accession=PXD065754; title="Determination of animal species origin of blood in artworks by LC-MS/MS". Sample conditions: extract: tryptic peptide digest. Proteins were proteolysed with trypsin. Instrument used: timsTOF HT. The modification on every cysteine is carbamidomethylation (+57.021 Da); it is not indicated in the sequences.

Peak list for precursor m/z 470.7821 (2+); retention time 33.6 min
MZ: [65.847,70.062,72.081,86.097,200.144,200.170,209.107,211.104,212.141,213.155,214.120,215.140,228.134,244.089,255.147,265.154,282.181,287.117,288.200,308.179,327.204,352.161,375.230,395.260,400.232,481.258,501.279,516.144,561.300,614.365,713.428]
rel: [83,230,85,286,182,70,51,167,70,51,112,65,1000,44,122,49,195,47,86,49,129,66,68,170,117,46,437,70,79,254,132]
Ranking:
- VQVLTAGPR (prob. 80%)
Ions assigned: imm V 72.08 | imm L/I 86.10 | internal LT 215.14 | b2+ 228.13 | y2-NH3+ 255.15 | b3+ 327.20 | y4+ 400.23 | y5+ 501.28 | y6+ 614.37 | y7+ 713.43